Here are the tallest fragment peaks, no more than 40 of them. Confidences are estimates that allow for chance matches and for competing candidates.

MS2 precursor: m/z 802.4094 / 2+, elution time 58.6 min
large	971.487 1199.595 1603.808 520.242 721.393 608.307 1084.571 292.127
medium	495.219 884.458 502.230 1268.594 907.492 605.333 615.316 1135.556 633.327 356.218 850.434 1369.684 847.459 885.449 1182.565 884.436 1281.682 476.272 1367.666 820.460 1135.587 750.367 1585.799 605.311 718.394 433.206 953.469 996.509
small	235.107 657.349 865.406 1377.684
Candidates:
1. SFGLDISYLINM[Oxidation]SK - near certain
PTMs: oxidation on M12 | Elemental formula: C72H114N16O23S | Monoisotopic mass: 1602.7963 Da | Matched intensity: 74% | Bonds covered: 9 of 13 | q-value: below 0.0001 | Protein: Type IX secretion system protein PorV domain-containing protein (D1631_08170, A0A3M7LDE2) | Observed mass: 1602.804 Da
Identified fragments:
495.219 → y4
608.307 → y5
721.393 → y6
884.458 → y7
971.487 → y8
1084.571 → y9
1199.595 → y10
1369.684 → y12
235.107 → b2
292.127 → b3
520.242 → b5
633.327 → b6
996.509 → b9
820.460 → y7-CH4SO
907.492 → y8-CH4SO
953.469 → y8-H2O
1182.565 → y10-NH3
750.367 → y13-NH3++
502.230 → b5-H2O
615.316 → b6-H2O
865.406 → b8-H2O
605.333 → a6
1603.808 → parent
433.206 → internal-FGLD

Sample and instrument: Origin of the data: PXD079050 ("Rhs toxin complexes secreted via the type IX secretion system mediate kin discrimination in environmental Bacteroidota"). Species: Chryseobacterium nematophagum. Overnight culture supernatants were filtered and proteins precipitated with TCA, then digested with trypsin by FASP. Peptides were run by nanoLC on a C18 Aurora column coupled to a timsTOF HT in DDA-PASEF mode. Recorded for this sample: material: culture supernatant (secreted proteins); genotype: wild type; time: overnight culture; extract: TCA precipitation. Digestion of the proteins employed trypsin. Tandem mass spectra were obtained on timsTOF HT.